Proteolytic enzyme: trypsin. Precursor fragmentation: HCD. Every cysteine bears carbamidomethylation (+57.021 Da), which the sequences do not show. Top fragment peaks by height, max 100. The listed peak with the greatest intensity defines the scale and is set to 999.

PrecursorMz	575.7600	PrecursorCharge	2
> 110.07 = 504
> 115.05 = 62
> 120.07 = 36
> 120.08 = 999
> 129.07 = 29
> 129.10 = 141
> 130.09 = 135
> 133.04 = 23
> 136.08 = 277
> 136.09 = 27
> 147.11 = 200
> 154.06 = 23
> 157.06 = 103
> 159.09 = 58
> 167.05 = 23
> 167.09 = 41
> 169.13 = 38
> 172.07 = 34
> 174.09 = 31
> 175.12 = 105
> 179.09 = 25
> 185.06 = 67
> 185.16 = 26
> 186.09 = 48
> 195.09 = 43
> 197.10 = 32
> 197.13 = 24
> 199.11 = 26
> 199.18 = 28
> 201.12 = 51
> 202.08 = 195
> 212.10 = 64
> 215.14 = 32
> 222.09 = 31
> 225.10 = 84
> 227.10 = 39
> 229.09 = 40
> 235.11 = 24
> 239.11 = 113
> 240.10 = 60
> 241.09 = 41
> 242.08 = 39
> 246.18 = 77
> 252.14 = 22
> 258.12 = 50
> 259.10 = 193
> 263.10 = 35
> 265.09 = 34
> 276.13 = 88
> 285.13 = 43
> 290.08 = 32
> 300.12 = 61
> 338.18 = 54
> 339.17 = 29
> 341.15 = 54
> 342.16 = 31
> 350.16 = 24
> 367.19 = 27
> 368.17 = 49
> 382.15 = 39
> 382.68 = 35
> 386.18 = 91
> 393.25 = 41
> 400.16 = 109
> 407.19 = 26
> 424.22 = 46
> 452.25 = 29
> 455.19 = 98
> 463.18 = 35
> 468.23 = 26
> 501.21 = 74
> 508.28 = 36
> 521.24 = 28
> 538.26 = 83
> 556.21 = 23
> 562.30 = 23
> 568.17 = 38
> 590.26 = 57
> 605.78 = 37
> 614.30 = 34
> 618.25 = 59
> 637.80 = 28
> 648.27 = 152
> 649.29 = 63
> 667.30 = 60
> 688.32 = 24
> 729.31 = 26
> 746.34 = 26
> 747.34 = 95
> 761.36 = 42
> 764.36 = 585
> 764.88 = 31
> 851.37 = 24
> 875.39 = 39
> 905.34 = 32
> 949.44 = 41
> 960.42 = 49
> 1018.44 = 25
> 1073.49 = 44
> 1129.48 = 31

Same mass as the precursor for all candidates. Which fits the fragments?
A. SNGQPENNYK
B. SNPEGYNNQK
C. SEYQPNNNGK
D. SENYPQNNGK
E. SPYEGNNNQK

Best fit: A
The b and y ions that match come to 9 for A, 4 for B, 1 for C, 1 for D and 2 for E.

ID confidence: high, 99%
Fragment ions: y(1)-18 at 129.10 | y(1)-17 at 130.09 | imm. Y at 136.08 | y(1) at 147.11 | a(2) at 174.09 | b(2)-17 at 185.06 | b(2) at 202.08 | b(3)-18 at 241.09 | b(3)-17 at 242.08 | b(3) at 259.10 | int(PEN) at 341.15 | y(6)^2 at 382.68 | y(3)-17 at 407.19 | y(3) at 424.22 | int(PENN) at 455.19 | y(4)-17 at 521.24 | y(4) at 538.26 | int(PENNY) at 618.25 | y(5)-18 at 649.29 | y(5) at 667.30 | y(6)-18 at 746.34 | y(6)-17 at 747.34 | y(6) at 764.36 | y(7)-17 at 875.39 | y(8) at 949.44